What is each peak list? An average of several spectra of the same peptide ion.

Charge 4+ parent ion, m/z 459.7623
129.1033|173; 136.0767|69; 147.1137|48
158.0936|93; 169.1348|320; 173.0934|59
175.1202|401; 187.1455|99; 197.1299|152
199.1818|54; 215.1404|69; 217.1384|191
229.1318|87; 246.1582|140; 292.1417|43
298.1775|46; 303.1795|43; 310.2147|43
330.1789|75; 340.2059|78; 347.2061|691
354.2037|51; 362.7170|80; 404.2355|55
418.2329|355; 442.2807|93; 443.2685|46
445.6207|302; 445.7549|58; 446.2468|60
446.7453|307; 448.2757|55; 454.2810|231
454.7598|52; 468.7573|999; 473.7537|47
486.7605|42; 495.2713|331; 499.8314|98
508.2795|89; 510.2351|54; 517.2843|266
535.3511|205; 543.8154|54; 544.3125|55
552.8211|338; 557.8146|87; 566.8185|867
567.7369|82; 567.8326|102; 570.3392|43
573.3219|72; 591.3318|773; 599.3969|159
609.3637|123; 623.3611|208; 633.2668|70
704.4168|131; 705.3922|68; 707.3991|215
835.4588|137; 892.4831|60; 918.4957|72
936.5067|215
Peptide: ALRQTHQTPVIMLTAR
Conf.: very strong, 99%
Molecular formula: C79H138N26O22S; Calculated monoisotopic mass: 1835.0200 Da; Bond coverage: 10 of 15; From protein: Transcriptional regulatory protein CpxR (cpxR, P0AE88); Location: 65-80
Marked peaks: y1-NH3 = 158.0936 | int. PV-CO = 169.1348 | int. TA = 173.0934 | y1 = 175.1202 | int. LT-CO = 187.1455 | int. PV = 197.1299 | int. LT = 215.1404 | y2-NH3 = 229.1318 | y2 = 246.1582 | int. TPV = 298.1775 | int. PVI = 310.2147 | y3-NH3 = 330.1789 | y3 = 347.2061 | b6^2 = 354.2037 | b7^2 = 418.2329 | y4-H2O = 442.2807 | y4-NH3 = 443.2685 | b8^2 = 468.7573 | b9-H2O^2 = 508.2795 | b9^2 = 517.2843 | b10-H2O^2 = 557.8146 | b10^2 = 566.8185 | b5 = 570.3392 | y5-H2O = 573.3219 | y5 = 591.3318 | b11^2 = 623.3611 | y6 = 704.4168 | b6 = 707.3991 | b7 = 835.4588 | b8-H2O = 918.4957 | b8 = 936.5067

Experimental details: The sample analysed here came from Escherichia coli. The spectra were recorded with HCD fragmentation.